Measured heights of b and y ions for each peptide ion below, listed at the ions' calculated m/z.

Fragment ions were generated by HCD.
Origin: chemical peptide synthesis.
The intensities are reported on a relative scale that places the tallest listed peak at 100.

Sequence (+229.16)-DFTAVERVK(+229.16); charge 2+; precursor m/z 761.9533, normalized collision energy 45
345.197 100 b1
376.276 66 y1
475.344 30 y2
492.266 33 b2
524.785 5 b7++
574.319 3 b8++
589.858 8 y8++
593.313 49 b3
631.445 22 y3
664.350 61 b4
760.488 4 y4
763.419 34 b5
859.556 5 y5
892.461 23 b6
930.593 8 y6
1048.562 5 b7
1178.709 33 y8

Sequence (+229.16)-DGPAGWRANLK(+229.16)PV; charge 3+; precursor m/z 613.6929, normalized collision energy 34
215.139 88 y2
345.197 100 b1
402.219 25 b2
485.259 31 b7++
499.271 3 b3
513.835 3 y7++
520.777 3 b8++
570.308 31 b4
572.397 22 y3
577.799 12 b9++
606.874 3 y8++
627.330 53 b5
634.341 9 b10++
635.385 6 y9++
685.481 6 y4
719.430 9 y11++
747.941 91 y12++
799.524 6 y5
813.409 9 b6
870.561 9 y6
1267.674 3 b10

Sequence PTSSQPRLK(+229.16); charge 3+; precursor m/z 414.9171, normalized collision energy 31
199.108 3 b2
371.760 5 y4++
376.276 6 y1
435.790 1 y5++
479.306 6 y6++
489.360 2 y2
522.822 57 y7++
573.346 100 y8++

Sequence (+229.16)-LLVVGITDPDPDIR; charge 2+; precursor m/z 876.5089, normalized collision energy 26
175.119 5 y1
288.203 64 y2
343.254 9 b1
456.338 10 b2
500.283 100 y4
555.407 17 b3
654.475 16 b4
711.497 5 b5
712.362 77 y6
824.581 9 b6
827.389 1 y7
925.628 3 b7
928.437 3 y8
1040.655 55 b8
1098.543 6 y10
1197.611 5 y11
1252.735 32 b10
1296.679 3 y12
1409.763 2 y13
1464.815 10 b12

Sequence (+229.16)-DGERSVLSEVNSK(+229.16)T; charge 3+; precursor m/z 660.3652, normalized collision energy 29
344.185 19 b4++
345.197 25 b1
387.701 21 b5++
437.235 12 b6++
477.323 17 y2
493.777 21 b7++
531.261 16 b3
537.293 13 b8++
564.355 35 y3
601.814 100 b9++
651.349 55 b10++
678.398 73 y4
708.370 40 b11++
724.917 21 y11++
751.886 17 b12++
777.467 32 y5
817.949 42 y13++
906.509 12 y6
993.541 17 y7
1202.621 9 b9
1292.726 6 y10

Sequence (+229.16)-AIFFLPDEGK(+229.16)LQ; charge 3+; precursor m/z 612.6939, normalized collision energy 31
147.076 29 y1
260.160 13 y2
301.207 4 b1
402.245 4 y5++
414.291 13 b2
508.285 81 y7++
561.360 44 b3
564.827 3 y8++
617.418 5 y3
674.440 21 y4
708.428 100 b4
788.961 23 b10++
803.482 14 y5
821.512 63 b5
845.503 12 b11++
918.509 12 y6
1015.562 40 y7
1033.592 3 b7

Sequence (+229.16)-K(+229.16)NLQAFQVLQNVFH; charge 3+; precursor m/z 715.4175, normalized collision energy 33
156.077 100 y1
294.218 1 b1++
303.145 52 y2
351.239 3 b2++
402.214 5 y3
407.781 8 b3++
471.810 20 b4++
507.329 23 b5++
516.257 5 y4
580.863 18 b6++
587.428 2 b1
644.893 79 b7++
694.427 94 b8++
750.969 44 b9++
757.399 4 y6
814.998 30 b10++
856.468 2 y7
872.020 35 b11++
921.554 15 b12++
942.614 3 b4
984.526 1 y8
995.088 6 b13++
1013.651 3 b5
1131.595 2 y9
1160.719 3 b6
1202.632 1 y10
1288.778 3 b7
1387.846 3 b8
1500.930 2 b9

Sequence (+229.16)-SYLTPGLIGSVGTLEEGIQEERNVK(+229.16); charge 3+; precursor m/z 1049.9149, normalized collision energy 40
317.202 52 b1
373.248 4 y4++
376.276 40 y1
437.769 7 y5++
475.344 10 y2
480.266 78 b2
589.387 14 y3
593.350 92 b3
651.372 24 y9++
694.397 100 b4
715.894 10 y10++
745.488 12 y4
780.415 4 y11++
836.957 3 y12++
848.472 39 b6
874.531 12 y5
887.481 5 y13++
915.992 6 y14++
961.556 39 b7
965.526 5 y15++
1003.573 5 y6
1009.042 3 y16++
1037.552 13 y17++
1074.640 13 b8
1094.095 10 y18++
1131.632 14 y7
1179.147 3 y20++
1218.693 8 b10
1227.674 22 y21++
1278.198 4 y22++
1301.737 19 y9
1430.780 10 y10
1559.823 7 y11
1672.907 5 y12
1830.976 8 y14

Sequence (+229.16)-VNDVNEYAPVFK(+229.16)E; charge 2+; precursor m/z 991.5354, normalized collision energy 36
329.239 38 b1
443.282 12 b2
505.318 26 y2
558.308 100 b3
652.387 36 y3
657.377 23 b4
771.420 22 b5
848.508 80 y5
900.462 43 b6
918.009 8 b12++
919.545 21 y6
1063.526 31 b7
1082.608 13 y7
1134.563 31 b8
1325.694 5 y9
1330.684 4 b10
1424.762 5 y10

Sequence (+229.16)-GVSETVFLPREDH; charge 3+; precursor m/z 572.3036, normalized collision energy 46
156.077 73 y1
271.104 11 y2
287.192 31 b1
327.154 5 y5++
386.260 49 b2
400.146 5 y3
473.292 60 b3
602.335 100 b4
653.300 25 y5
703.382 64 b5
802.451 18 b6
913.453 10 y7

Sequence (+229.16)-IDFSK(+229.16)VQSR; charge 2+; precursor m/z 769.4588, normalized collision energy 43
175.119 66 y1
262.151 18 y2
343.254 39 b1
390.210 17 y3
458.281 100 b2
489.278 17 y4
525.323 20 b5++
540.822 27 y7++
574.858 10 b6++
605.350 19 b3
638.887 11 b7++
682.403 8 b8++
692.382 18 b4
846.536 9 y5
933.568 13 y6
1049.640 5 b5
1080.636 51 y7
1195.663 20 y8